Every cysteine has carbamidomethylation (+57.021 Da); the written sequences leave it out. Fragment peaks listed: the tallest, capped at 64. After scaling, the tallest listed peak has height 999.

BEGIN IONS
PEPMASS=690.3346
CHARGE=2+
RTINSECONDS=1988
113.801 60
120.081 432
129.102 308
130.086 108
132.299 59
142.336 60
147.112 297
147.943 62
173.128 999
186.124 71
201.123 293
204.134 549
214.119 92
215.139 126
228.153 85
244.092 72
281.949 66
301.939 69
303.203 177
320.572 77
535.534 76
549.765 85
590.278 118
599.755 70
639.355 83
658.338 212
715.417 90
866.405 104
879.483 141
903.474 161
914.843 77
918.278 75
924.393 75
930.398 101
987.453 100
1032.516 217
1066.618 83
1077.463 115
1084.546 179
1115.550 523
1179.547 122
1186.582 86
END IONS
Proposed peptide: TVM(+15.99)ENFVAFVGK + a sodium ion in place of a proton (+21.982 Da) (site open) (90%)
Fragment assignments:
ion	m/z
immonium F	120.081
y(1)-H2O	129.102
y(1)-NH3	130.086
y(1)	147.112
a(2)	173.128
y(2)-H2O	186.124
b(2)	201.123
y(2)	204.134
y(3)	303.203
y(10)++	590.278
prec-CH4SO++	658.338
b(8)-CH4SO	866.405
b(8)	930.398
y(9)	1032.516
b(9)	1077.463
y(10)-CH4SO	1115.550
y(10)	1179.547

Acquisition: Digest: trypsin. The instrument used was Q Exactive.